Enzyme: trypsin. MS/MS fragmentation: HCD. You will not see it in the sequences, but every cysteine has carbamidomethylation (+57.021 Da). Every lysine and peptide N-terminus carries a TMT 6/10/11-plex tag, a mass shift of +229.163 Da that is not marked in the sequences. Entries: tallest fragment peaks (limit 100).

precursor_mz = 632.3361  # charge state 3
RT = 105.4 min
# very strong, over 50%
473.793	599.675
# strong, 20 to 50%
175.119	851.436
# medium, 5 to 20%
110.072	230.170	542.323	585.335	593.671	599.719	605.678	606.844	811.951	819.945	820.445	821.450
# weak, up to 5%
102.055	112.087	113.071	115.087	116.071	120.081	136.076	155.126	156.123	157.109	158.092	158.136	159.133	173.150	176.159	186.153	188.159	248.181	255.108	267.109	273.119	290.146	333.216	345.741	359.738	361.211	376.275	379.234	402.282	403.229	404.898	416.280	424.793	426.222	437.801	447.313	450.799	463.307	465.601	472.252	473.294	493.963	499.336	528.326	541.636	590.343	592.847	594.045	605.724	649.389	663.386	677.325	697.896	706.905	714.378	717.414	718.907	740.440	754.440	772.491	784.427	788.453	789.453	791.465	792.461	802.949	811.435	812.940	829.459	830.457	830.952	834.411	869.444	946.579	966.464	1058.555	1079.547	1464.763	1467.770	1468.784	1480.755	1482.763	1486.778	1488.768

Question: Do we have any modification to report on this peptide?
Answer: Reportable modification: yes; phosphorylation on S8.

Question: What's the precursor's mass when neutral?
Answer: First m/z − 1.00728, then × 3: 1893.986 Da.

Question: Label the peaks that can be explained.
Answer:
175.119	y1
290.146	y2
403.229	y3
361.211	b1
359.738	b2 2+
416.280	b3 2+
946.579	b4
473.793	b4 2+
542.323	b5 2+
606.844	b6 2+
663.386	b7 2+
157.109	y1-H2O
158.092	y1-NH3
273.119	y2-NH3
472.252	y4-H3PO4
585.335	y5-H3PO4
714.378	y6-H3PO4
851.436	y7-H3PO4
426.222	y7-H3PO4 2+
966.464	y8-H3PO4
1079.547	y9-H3PO4
718.907	y10-H3PO4 2+
697.896	b8-H3PO4 2+
754.440	b9-H3PO4 2+
811.951	b10-H3PO4 2+
333.216	a1
599.675	precursor-H3PO4 3+
267.109	int(HE)
102.055	imm. E
110.072	imm. H
112.087	imm. R-NH3
230.170	cleaved tag

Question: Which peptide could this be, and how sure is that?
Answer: MKLDHELS(ph)LDR
Assignment confidence: 99%
Runners-up: none

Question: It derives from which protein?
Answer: DmX-like protein 2 (Dmxl2, Q8BPN8), residues 444 to 454.

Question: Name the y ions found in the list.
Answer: y1, y2 and y3.

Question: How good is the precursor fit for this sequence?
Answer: Theory gives m/z 632.3336; the error is then +4.0 ppm.

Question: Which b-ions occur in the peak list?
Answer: b1, b2, b3, b4, b5, b6 and b7.